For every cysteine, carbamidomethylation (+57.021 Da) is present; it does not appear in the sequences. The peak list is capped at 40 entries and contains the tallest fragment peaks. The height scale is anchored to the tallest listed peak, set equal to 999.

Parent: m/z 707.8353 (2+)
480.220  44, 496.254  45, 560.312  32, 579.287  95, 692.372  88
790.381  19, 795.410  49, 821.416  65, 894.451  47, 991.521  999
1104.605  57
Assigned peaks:
* 496.254 = y(4)
* 894.451 = y(8)
* 991.521 = y(9)
Candidates, best first:
- EM(+15.99)FPDGILYASR [85%]
PTMs: oxidation on M2; Calculated mass: 1413.6599 Da; Cleavages seen: 3 of 11; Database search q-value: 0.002; Observed mass: 1413.656 Da; Residues the ladder does not order: E1-F3, D5-L8, Y9-R12

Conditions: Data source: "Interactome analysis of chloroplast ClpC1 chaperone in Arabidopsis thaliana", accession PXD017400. Sampled organism(s): Arabidopsis thaliana. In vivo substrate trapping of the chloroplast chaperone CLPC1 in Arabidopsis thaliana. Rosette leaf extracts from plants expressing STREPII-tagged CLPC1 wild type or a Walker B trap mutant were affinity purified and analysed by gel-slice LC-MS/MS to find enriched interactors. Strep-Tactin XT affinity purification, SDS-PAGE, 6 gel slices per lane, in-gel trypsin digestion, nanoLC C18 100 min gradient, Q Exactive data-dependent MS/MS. Conditions of this sample: material: rosette leaf, StrepTactin affinity eluate. The protein sample was treated with trypsin for digestion. Data acquired on Q Exactive.